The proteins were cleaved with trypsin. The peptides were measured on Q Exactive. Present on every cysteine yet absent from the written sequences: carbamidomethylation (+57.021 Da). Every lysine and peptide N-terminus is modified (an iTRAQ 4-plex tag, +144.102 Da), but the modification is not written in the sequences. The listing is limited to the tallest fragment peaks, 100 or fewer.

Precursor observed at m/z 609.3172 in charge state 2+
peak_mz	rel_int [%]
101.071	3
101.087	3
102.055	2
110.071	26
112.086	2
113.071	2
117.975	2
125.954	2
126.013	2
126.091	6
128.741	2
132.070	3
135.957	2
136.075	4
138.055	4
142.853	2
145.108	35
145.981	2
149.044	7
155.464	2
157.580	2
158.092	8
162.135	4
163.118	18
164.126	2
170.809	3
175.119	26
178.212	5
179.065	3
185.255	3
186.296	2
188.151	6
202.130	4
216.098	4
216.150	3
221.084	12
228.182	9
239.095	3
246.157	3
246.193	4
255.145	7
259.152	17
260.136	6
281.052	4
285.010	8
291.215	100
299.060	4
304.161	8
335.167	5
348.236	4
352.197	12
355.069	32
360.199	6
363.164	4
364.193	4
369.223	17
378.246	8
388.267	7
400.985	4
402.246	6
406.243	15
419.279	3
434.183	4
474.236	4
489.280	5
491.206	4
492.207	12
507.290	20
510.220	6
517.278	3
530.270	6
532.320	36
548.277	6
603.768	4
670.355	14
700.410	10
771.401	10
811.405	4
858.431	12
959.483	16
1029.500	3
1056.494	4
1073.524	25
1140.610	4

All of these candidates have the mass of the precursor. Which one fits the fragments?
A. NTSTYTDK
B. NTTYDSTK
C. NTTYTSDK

It is A, NTSTYTDK.

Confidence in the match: near certain
Marked peaks: [(136.075, "imm. Y"), (145.108, "intact tag"), (259.152, "b1"), (291.215, "y1"), (360.199, "b2"), (406.243, "y2"), (489.280, "y3-H2O"), (507.290, "y3"), (530.270, "b4-H2O"), (548.277, "b4"), (670.355, "y4"), (771.401, "y5"), (858.431, "y6"), (959.483, "y7")]